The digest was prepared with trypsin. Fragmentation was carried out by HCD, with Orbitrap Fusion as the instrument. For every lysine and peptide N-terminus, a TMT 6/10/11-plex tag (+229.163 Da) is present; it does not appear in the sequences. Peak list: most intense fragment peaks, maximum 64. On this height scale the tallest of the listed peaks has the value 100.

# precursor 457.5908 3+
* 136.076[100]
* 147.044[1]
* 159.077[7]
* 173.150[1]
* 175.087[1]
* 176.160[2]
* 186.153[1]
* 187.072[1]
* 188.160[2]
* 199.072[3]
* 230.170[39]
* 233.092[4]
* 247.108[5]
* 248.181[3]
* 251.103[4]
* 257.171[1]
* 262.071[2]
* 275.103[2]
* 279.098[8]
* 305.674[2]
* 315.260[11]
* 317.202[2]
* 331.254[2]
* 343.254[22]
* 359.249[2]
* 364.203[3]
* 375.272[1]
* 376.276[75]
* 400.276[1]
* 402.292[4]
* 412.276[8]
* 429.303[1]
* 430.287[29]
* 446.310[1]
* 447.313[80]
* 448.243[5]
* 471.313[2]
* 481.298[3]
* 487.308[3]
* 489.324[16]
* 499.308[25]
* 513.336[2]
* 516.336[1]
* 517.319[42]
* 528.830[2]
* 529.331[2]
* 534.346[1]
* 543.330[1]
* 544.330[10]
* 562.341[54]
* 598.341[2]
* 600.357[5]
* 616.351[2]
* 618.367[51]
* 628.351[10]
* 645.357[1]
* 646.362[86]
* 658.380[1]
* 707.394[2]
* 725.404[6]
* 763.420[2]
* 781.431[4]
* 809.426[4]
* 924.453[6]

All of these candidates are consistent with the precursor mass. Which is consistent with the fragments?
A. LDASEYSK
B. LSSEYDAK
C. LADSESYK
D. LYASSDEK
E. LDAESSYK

B (LSSEYDAK).

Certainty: 0.99
Interpreted peaks:
  136.076 immonium Y
  646.362 b4
  447.313 y2
  376.276 y1
  562.341 y3
  618.367 a4
  517.319 b3
  230.170 cleaved tag
  430.287 b2
  499.308 b3-H2O
  343.254 b1
  489.324 a3
  315.260 a1
  544.330 y3-H2O
  628.351 b4-H2O
  279.098 internal YD
  412.276 b2-H2O
  159.077 internal DA-CO
  924.453 b6
  725.404 y4
  402.292 a2
  781.431 a5
  251.103 internal YD-CO
  809.426 b5
  707.394 y4-H2O
  359.249 y1-NH3
  429.303 y2-H2O
  187.072 internal DA